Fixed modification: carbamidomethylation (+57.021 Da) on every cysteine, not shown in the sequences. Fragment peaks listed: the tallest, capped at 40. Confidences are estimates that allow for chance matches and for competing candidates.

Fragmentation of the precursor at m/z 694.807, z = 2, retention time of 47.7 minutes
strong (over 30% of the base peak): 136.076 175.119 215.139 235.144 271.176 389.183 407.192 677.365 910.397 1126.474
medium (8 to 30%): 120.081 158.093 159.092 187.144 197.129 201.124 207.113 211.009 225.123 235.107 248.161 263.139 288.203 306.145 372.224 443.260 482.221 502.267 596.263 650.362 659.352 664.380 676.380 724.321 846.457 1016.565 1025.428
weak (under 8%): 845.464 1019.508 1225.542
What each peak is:
imm F: 120.081
imm Y: 136.076
y1-NH3: 158.093
imm W: 159.092
y1: 175.119
internal VT: 201.124
a2: 235.144
b2: 263.139
y3: 482.221
y4: 596.263
y5: 724.321
y6: 910.397
y7: 1025.428
y8: 1126.474
y9: 1225.542
Call: YVTDWQNCFR
Estimated confidence: 0.99
Formula: C62H85N17O18S
Calculated monoisotopic mass: 1387.5979 Da
Share of listed intensity explained: 57%
Cleavages seen: 8 of 9
Order taken from the database: C8-F9

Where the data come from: Cleaved with trypsin. The mass spectrometer used was Q Exactive, with HCD as the fragmentation method.